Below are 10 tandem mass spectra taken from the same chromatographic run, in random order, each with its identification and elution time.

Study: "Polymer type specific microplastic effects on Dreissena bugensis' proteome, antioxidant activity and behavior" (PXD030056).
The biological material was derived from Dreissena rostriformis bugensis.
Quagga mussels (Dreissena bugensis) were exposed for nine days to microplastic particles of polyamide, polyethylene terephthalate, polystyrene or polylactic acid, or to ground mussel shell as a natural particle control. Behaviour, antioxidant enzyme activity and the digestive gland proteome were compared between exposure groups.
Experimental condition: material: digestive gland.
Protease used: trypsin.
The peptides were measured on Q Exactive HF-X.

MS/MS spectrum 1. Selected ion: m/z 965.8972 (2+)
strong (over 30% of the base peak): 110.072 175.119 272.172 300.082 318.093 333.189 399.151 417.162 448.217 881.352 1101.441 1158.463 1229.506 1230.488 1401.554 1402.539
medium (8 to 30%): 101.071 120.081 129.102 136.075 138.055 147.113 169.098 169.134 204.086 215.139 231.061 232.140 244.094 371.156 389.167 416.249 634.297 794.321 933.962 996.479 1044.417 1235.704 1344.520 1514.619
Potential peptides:
1. DDSVLGDAGGYSC(+57.02)WDTGR, very strong
Ion assignments: b3-H2O at 300.082, y10 at 1158.463, y13 at 1401.554, b4-H2O at 399.151, b3 at 318.093, y3 at 333.189, y11 at 1229.506, y7 at 881.352, y1 at 175.119, b4 at 417.162, y4 at 448.217, y9 at 1101.441, y14 at 1514.619, y12 at 1344.520, b2 at 231.061, y5 at 634.297, imm(Y) at 136.075, internal GDA at 244.094, y2 at 232.140, a4 at 389.167, y6 at 794.321, y8 at 1044.417
Elution time: 108.5 minutes

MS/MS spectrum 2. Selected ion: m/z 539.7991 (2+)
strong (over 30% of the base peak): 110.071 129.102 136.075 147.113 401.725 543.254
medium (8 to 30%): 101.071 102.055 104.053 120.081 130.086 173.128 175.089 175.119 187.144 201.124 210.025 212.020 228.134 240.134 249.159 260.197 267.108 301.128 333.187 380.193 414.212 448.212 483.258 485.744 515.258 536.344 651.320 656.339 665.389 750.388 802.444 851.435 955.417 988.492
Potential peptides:
1. LYHELYLK, very strong
Ion assignments: y1-H2O at 129.102, imm(Y) at 136.075, imm(H) at 110.071, y1 at 147.113, y6²⁺ at 401.725, b4 at 543.254, a2 at 249.159, y1-NH3 at 130.086, y6 at 802.444, b5 at 656.339, y5 at 665.389, internal HE at 267.108, y2 at 260.197, y7²⁺ at 483.258, internal HEL at 380.193, y4 at 536.344, b3 at 414.212, imm(E) at 102.055, internal YH at 301.128, a4 at 515.258
Elution time: 61.5 minutes

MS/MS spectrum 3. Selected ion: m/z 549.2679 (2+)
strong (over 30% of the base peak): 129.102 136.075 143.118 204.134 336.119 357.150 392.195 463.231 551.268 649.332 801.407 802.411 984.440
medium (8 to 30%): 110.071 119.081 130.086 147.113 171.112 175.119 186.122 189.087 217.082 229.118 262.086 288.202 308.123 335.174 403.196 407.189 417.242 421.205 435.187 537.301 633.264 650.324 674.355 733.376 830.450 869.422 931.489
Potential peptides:
1. IN(+0.98)GYVSAGMGK, very strong
Ion assignments: y10 at 984.440, imm(Y) at 136.075, y7 at 649.332, y4 at 392.195, y2 at 204.134, y5 at 463.231, y1-H2O at 129.102, internal N(+0.98)GY at 336.119, y3 at 335.174, y9 at 869.422, y1 at 147.113, y1-NH3 at 130.086, b2 at 229.118, internal YVSA at 421.205, y2-H2O at 186.122, internal GYVS at 407.189, internal N(+0.98)GYV at 435.187
Elution time: 63.3 minutes

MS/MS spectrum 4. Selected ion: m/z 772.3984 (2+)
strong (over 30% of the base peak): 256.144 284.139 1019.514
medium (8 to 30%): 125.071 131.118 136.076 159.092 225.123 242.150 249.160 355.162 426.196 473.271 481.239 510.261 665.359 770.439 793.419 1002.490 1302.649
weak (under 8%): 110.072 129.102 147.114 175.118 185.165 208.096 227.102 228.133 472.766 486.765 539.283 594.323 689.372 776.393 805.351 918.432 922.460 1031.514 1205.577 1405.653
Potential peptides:
1. LQPWPEQAINGYK, very strong
Ion assignments: y9 at 1019.514, internal PW-CO at 256.144, internal PW at 284.139, b2 at 242.150, y11 at 1302.649, y9²⁺ at 510.261, b2-NH3 at 225.123, y4 at 481.239, imm(Y) at 136.076, internal PEQA at 426.196, y9-NH3 at 1002.490, y7 at 793.419, internal PEQ at 355.162, y6 at 665.359, imm(W) at 159.092, y1-H2O at 129.102, internal PE at 227.102, y5 at 594.323, y7-NH3 at 776.393, y1 at 147.114, internal PEQAI at 539.283, y8 at 922.460, internal IN at 228.133
Elution time: 96.2 minutes

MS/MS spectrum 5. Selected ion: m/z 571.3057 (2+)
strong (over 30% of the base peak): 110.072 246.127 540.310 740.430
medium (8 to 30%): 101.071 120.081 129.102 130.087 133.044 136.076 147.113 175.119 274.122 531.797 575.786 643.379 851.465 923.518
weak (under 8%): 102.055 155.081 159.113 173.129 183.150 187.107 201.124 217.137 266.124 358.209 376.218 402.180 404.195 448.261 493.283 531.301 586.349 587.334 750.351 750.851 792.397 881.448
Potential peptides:
1. C(+57.02)IQPGPIQTK, very strong
Ion assignments: a2 at 246.127, y7 at 740.430, y1-H2O at 129.102, y1 at 147.113, b2 at 274.122, y8-NH3 at 851.465, y1-NH3 at 130.087, y6 at 643.379, imm(Q) at 101.071, a1 at 133.044, b3 at 402.180, y3 at 376.218, y3-H2O at 358.209
Elution time: 49.7 minutes

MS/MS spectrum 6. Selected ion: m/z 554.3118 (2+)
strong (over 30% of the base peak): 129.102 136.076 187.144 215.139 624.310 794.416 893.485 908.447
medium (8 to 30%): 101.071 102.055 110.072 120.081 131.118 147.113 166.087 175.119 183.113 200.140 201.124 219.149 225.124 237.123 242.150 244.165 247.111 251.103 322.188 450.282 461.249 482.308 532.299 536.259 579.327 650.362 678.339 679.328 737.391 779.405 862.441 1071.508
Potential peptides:
1. TIVGIYATNR, very strong
Ion assignments: a2 at 187.144, y8 at 893.485, y7 at 794.416, y5 at 624.310, b2 at 215.139, imm(Y) at 136.076, y1 at 175.119, y4 at 461.249, y6 at 737.391
Elution time: 70.1 minutes

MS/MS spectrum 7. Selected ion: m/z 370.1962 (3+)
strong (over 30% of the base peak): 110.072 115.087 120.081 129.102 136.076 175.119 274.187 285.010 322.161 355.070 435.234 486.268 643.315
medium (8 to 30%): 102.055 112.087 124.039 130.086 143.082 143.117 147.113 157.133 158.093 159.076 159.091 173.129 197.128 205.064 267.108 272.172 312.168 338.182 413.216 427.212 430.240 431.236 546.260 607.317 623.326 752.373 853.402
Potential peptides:
1. AALTEHPDVR, very strong
Ion assignments: imm(H) at 110.072, y2 at 274.187, y1 at 175.119, y4 at 486.268, a2 at 115.087, b2 at 143.082, y5²⁺ at 312.168, y6 at 752.373, imm(R-NH3) at 112.087, y7²⁺ at 427.212, imm(E) at 102.055, y1-NH3 at 158.093
Elution time: 36.5 minutes

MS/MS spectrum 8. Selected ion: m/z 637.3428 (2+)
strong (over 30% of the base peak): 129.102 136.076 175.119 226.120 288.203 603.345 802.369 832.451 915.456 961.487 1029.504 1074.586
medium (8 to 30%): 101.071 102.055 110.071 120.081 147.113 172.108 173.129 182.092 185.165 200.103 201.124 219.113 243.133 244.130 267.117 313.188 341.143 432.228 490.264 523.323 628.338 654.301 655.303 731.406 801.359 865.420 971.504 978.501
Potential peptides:
1. QALETQLSDLR, very strong
Ion assignments: y2 at 288.203, y7 at 832.451, y1 at 175.119, y9 at 1074.586, y8 at 961.487, y5 at 603.345, b2-H2O at 182.092, internal LS-CO at 173.129, y4 at 490.264, imm(E) at 102.055, parent-H2O²⁺ at 628.338, internal LS at 201.124, y6 at 731.406, a2 at 172.108, a1 at 101.071, internal LE at 243.133, b2 at 200.103, b3 at 313.188
Elution time: 80.7 minutes

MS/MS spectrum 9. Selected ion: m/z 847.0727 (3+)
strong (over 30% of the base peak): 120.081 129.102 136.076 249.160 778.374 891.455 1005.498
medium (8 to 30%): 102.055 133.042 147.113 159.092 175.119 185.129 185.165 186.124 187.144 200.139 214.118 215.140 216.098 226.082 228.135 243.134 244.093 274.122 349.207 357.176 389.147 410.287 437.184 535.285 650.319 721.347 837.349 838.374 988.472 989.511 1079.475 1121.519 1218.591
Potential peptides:
1. YIC(+57.02)LDN(+0.98)GIELENVNIGADWTTK, strong
Ion assignments: y7 at 778.374, y9 at 1005.498, imm(Y) at 136.076, a2 at 249.160, y1-H2O at 129.102, y8 at 891.455, y4 at 535.285, internal EN at 244.093, imm(E) at 102.055, internal C(+57.02)LD at 389.147, b9 at 1079.475, y1 at 147.113, y3 at 349.207, imm(W) at 159.092, b3 at 437.184, b7 at 837.349, imm(C(cam)) at 133.042, internal NI at 228.135, internal NI-CO at 200.139, internal IE-CO at 215.140, internal IE at 243.134, internal LEN at 357.176, y6 at 721.347, internal NV at 214.118, y5 at 650.319, y11 at 1218.591, internal EN-H2O at 226.082, internal EN-CO at 216.098, internal NV-CO at 186.124, y9-NH3 at 988.472, internal IC(+57.02) at 274.122
Elution time: 152.1 minutes

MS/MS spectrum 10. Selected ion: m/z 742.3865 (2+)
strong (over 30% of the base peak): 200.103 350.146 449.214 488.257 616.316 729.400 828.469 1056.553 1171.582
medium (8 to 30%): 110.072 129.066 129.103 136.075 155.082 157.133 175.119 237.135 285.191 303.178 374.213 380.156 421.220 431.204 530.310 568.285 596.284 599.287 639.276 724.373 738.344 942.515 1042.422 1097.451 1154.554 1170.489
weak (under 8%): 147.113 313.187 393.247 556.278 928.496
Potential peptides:
1. AGAIDNNVIQNAQR, very strong
Ion assignments: y6 at 729.400, y10 at 1171.582, y5 at 616.316, b3 at 200.103, y9 at 1056.553, y7 at 828.469, y4 at 488.257, y1 at 175.119, y8 at 942.515, a4 at 285.191, y10-NH3 at 1154.554, b2 at 129.066, y5-NH3 at 599.287, b7-NH3 at 639.276, y2 at 303.178, y3 at 374.213, b8-NH3 at 738.344, b4 at 313.187
Elution time: 61.4 minutes